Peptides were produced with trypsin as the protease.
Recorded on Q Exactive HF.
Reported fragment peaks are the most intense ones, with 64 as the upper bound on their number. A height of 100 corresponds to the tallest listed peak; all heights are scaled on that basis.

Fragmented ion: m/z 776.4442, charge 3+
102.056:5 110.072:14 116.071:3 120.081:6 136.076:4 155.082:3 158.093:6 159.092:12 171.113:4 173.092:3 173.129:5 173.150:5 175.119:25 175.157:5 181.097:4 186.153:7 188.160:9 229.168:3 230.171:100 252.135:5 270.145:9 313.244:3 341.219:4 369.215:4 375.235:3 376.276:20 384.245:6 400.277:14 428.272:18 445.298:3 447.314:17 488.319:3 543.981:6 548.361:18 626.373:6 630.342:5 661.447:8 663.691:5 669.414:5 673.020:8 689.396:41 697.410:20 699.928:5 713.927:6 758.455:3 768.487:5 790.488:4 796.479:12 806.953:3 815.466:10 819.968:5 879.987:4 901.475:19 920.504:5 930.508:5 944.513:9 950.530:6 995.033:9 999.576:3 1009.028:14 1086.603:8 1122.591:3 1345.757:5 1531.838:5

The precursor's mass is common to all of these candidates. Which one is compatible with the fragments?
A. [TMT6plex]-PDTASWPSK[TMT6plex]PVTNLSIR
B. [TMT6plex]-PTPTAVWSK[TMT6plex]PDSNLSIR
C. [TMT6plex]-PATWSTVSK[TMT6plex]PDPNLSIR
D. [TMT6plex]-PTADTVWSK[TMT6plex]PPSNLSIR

B fits best. Looking at matched b and y ions, we get 4 for A, 15 for B, 4 for C and 8 for D.

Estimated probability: 0.99
Fragment ions:
ion	m/z
y1	175.12
y3	375.24
y4	488.32
y6	689.40
y8	901.48
y10	1345.76
y11	1531.84
y15^2+	950.53
b2	428.27
b4	626.37
b5	697.41
b6	796.48
b9^2+	713.93
b11^2+	819.97
b13^2+	920.50
y1-NH3	158.09
y12-H2O^2+	806.95
a2	400.28
a5	669.41
a6	768.49
internal-PTA-H2O	252.14
internal-PTA	270.15
internal-PTAV	369.22
immonium W	159.09
tag ion	230.17